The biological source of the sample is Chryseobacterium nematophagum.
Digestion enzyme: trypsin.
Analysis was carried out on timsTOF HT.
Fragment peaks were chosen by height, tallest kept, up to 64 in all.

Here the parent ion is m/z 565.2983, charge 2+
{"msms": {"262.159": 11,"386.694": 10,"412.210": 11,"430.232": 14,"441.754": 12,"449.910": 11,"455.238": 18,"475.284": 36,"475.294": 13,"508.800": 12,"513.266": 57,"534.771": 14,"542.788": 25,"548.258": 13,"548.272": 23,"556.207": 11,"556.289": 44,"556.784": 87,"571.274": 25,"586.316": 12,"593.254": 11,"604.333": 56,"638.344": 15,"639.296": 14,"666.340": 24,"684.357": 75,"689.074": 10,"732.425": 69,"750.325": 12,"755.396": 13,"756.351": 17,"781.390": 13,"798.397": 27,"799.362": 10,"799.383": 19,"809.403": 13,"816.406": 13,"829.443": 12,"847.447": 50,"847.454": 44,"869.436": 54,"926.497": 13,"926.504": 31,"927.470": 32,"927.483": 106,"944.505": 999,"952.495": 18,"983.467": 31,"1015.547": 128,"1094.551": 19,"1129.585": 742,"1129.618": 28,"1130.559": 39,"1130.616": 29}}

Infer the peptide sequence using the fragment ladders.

For precursor m/z 565.2983 and charge 2+: neutral mass 1128.582 Da.

y series | from C-terminus | start H2O + H+ (19.018):
y 475.284: +456.266 = an unresolved gap
y 604.333: +129.049 = E
y 732.425: +128.092 = K
y 847.454: +115.029 = D
y 944.505: +97.051 = P
y 1015.547: +71.042 = A
From the end of the y ladder to the whole peptide (MH+): 114.04 = N

Reading from the N-terminal end, the b series starts at a proton (1.007):
b 756.351: +755.344 = an unresolved gap
b 869.436: +113.085 = L/I
b 983.467: +114.031 = N
MH+ minus water minus the last b ion: 128.11 = K

b 756.351 plus y 475.284 differs from the neutral mass plus two protons by 101.04 = T

The assignment is NAPDKETLNK, and calculation gives its mass as 1128.578 Da. The mass differences alone cannot distinguish L from I.

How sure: almost certain
Fragment assignments: y8 944.505, precursor 1129.585, y9 1015.547, y8-NH3 927.483, precursor-NH3^2+ 556.784, int PDKETL 684.357, y6 732.425, y5 604.333, b8 869.436, y7 847.454, precursor-H2O^2+ 556.289, y4 475.284, b9 983.467, int PDKET 571.274, b7 756.351, y8-H2O 926.497, y5-H2O 586.316, y7-H2O 829.443